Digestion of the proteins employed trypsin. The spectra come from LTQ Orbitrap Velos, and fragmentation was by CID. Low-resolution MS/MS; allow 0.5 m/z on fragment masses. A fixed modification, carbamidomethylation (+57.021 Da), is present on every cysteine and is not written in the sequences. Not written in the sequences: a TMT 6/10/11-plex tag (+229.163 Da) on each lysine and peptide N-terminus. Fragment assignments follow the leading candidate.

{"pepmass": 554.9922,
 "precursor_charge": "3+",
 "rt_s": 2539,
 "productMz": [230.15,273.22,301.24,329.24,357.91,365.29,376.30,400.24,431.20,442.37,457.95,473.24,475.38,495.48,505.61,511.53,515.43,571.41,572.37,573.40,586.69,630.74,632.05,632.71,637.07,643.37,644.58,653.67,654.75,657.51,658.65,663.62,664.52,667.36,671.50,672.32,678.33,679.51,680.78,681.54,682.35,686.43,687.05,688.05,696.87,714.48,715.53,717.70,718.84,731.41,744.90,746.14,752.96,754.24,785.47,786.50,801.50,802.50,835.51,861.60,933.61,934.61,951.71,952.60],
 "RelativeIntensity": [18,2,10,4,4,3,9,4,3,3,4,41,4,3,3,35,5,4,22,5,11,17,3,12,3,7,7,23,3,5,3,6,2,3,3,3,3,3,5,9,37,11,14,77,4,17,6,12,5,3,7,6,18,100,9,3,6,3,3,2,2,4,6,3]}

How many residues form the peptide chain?
The peptide has 13 residues.

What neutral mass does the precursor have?
1661.955 Da. Working: subtract the proton mass 1.00728 from the m/z, then multiply by 3.

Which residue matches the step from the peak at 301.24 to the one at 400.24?
Gap: 99.00 | Match: valine (V) | Residue mass: 99.07

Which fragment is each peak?
376.30 y1, 731.41 y5, 475.38 y7²⁺, 632.71 y11²⁺, 682.35 y12²⁺, 301.24 b1, 400.24 b2, 572.37 b4, 643.37 b5, 785.47 b7, 273.22 a1, 686.43 a6, 714.48 b6 or y5-NH3, 573.40 b4+i, 786.50 b7+i

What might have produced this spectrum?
{"AVGDAAAFGAARK": "firm"}